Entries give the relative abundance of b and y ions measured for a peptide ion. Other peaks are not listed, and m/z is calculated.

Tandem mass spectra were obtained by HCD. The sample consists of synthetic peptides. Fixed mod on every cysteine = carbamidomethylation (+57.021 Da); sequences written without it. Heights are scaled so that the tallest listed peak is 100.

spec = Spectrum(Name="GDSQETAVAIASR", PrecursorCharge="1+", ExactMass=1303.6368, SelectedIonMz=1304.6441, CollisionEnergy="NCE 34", peakList={
    175.119: (23.00, "y1"),
    262.151: (5.00, "y2"),
    333.188: (8.00, "y3"),
    388.146: (1.00, "b4"),
    446.272: (6.00, "y4"),
    517.309: (8.00, "y5"),
    618.237: (6.00, "b6"),
    687.415: (7.00, "y7"),
    689.274: (12.00, "b7"),
    788.342: (7.00, "b8"),
    788.462: (18.99, "y8"),
    859.379: (11.00, "b9"),
    917.505: (3.00, "y9"),
    972.463: (3.00, "b10"),
    1043.500: (1.00, "b11"),
    1045.564: (2.00, "y10"),
    1132.596: (100.00, "y11")
})

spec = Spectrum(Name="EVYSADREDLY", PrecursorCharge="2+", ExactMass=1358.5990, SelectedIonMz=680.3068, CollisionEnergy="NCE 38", peakList={
    182.081: (42.99, "y1"),
    229.118: (37.99, "b2"),
    295.165: (7.00, "y2"),
    392.182: (2.00, "b3"),
    479.214: (1.00, "b4"),
    695.336: (31.01, "y5"),
    810.363: (23.00, "y6"),
    881.400: (37.99, "y7"),
    950.421: (18.01, "b8"),
    968.432: (100.00, "y8"),
    1065.448: (33.01, "b9"),
    1131.495: (73.00, "y9"),
    1178.532: (2.00, "b10")
})

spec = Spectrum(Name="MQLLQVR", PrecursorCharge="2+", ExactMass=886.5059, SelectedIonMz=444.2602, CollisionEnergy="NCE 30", peakList={
    175.119: (8.00, "y1"),
    258.169: (1.00, "y4(2+)"),
    260.106: (33.01, "b2"),
    274.187: (6.00, "y2"),
    373.190: (6.00, "b3"),
    402.246: (14.00, "y3"),
    515.330: (36.01, "y4"),
    628.414: (100.00, "y5"),
    756.473: (23.00, "y6")
})

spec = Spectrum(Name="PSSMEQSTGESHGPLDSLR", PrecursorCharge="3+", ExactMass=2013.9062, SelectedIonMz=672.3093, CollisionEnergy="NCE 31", peakList={
    175.119: (23.00, "y1"),
    185.092: (48.00, "b2"),
    272.124: (27.00, "b3"),
    288.203: (4.00, "y2"),
    350.703: (2.00, "y6(2+)"),
    375.235: (52.00, "y3"),
    403.165: (6.00, "b4"),
    447.743: (18.01, "y8(2+)"),
    490.262: (11.00, "y4"),
    491.259: (18.01, "y9(2+)"),
    532.207: (13.00, "b5"),
    584.291: (18.99, "y11(2+)"),
    629.754: (3.00, "b12(2+)"),
    634.815: (14.00, "y12(2+)"),
    658.265: (4.00, "b13(2+)"),
    678.331: (40.99, "y13(2+)"),
    700.399: (43.99, "y6"),
    742.360: (30.00, "y14(2+)"),
    757.420: (100.00, "y7"),
    806.882: (40.99, "y15(2+)"),
    872.402: (27.00, "y16(2+)"),
    894.479: (28.00, "y8"),
    915.918: (62.01, "y17(2+)"),
    959.434: (75.00, "y18(2+)"),
    981.511: (23.00, "y9"),
    1034.410: (2.00, "b10"),
    1121.442: (3.00, "b11"),
    1167.575: (21.00, "y11"),
    1268.623: (11.00, "y12"),
    1355.655: (11.00, "y13")
})

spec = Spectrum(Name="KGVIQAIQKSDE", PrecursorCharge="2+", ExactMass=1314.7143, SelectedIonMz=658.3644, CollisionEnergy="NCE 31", peakList={
    148.060: (21.00, "y1"),
    186.124: (9.00, "b2"),
    263.087: (12.00, "y2"),
    285.192: (37.99, "b3"),
    350.119: (17.00, "y3"),
    398.276: (50.00, "b4"),
    478.214: (62.01, "y4"),
    526.335: (23.00, "b5"),
    527.324: (52.00, "b10(2+)"),
    584.838: (100.00, "b11(2+)"),
    597.372: (39.99, "b6"),
    606.273: (28.00, "y5"),
    710.456: (68.02, "b7"),
    719.357: (20.00, "y6"),
    790.394: (35.01, "y7"),
    838.515: (70.02, "b8"),
    918.453: (30.00, "y8"),
    966.609: (25.00, "b9"),
    1031.537: (25.00, "y9"),
    1130.605: (5.00, "y10"),
    1187.627: (23.00, "y11")
})